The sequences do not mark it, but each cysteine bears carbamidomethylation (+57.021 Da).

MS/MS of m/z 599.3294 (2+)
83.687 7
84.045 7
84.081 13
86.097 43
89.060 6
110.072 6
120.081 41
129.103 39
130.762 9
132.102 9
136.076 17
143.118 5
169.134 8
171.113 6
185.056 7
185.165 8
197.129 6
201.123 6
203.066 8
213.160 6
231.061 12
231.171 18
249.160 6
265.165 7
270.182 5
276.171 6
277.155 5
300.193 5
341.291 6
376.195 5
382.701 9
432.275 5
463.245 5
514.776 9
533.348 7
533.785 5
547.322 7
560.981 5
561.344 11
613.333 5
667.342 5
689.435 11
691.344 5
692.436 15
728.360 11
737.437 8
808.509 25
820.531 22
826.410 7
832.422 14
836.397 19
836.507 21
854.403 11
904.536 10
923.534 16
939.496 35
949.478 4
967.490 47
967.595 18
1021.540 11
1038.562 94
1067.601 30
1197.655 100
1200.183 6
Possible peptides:
* DDFKGKYLVL, 0.99
Modified residues: none; Monoisotopic mass: 1196.6441 Da; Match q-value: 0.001; Stretches of unproven order: G5-K6
Peaks accounted for: 132.102 [y1 +L] | 231.171 [y2 +V] | 692.436 [y6] | 820.531 [y7 +K] | 967.595 [y8 +F] | 231.061 [b2 +DD] | 691.344 [b6] | 854.403 [b7 +Y] | 967.490 [b8 +L] | 533.785 [b9++ +V] | 213.160 [y2-H2O] | 836.397 [b7-H2O] | 949.478 [b8-H2O] | 203.066 [a2] | 826.410 [a7] | 939.496 [a8] | 1197.655 [precursor] | 84.081 [immonium K-NH3] | 86.097 [immonium L/I] | 120.081 [immonium F] | 136.076 [immonium Y]

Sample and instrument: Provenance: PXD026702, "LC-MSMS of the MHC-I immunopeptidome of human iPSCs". In terms of species, the sample is from Homo sapiens. The sample: strain: Fibro-iPSC; material: cells; treatment: untreated; extract: MHC class I immunoprecipitation (W6/32). Enzyme: none (no digestion step). Instrument of acquisition: Q Exactive HF.